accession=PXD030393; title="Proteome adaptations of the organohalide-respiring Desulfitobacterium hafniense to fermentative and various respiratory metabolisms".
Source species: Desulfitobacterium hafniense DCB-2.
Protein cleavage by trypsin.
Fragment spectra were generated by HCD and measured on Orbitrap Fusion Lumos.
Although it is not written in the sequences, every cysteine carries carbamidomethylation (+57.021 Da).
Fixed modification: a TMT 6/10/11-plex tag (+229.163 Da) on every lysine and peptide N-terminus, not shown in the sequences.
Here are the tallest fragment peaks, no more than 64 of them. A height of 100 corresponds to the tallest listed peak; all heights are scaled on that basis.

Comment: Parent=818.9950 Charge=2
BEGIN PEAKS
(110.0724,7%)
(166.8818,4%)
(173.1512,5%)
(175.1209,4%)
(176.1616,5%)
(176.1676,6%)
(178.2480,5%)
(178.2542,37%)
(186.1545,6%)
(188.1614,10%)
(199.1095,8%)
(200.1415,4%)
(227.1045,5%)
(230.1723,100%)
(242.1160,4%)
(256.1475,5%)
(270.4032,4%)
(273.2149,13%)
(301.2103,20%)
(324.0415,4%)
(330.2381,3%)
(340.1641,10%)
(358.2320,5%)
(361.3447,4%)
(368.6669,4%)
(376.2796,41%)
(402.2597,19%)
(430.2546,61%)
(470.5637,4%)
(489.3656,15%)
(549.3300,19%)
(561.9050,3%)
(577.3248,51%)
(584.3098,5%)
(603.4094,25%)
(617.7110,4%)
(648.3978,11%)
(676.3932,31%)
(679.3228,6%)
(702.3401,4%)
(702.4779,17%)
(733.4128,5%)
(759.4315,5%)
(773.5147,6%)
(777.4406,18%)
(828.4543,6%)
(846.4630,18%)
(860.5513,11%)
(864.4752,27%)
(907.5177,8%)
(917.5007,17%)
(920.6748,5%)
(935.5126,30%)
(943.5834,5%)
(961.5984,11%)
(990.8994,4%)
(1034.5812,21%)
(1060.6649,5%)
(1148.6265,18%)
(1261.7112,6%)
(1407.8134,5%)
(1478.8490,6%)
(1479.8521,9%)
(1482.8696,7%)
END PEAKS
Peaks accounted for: whole tag = 230.17; a1 = 273.21; b1 = 301.21; y1 = 376.28; a2 = 402.26; b2 = 430.25; y2 = 489.37; a3 = 549.33; b3 = 577.32; y3 = 603.41; a4 = 648.40; b4 = 676.39; y4 = 702.48; b5-H2O = 759.43; y5 = 773.51; b5 = 777.44; b6-H2O = 846.46; y6 = 860.55; b6 = 864.48; a7 = 907.52; b7-H2O = 917.50; b7 = 935.51; y7-H2O = 943.58; y7 = 961.60; b8 = 1034.58; y8 = 1060.66; b9 = 1148.63; b10 = 1261.71
Rank 1: AEFVTSAVNIK
Probability: 0.99
Other contenders: none
Formula: C69[13C]8H127N15[15N]2O21 | Calculated monoisotopic mass: 1635.9602 Da | Precursor mass error: +9.3 ppm | Bonds covered: 10 of 10 | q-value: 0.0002 | Organism: Desulfitobacterium hafniense | Observed mass: 1635.975 Da | Stretches of unproven order: none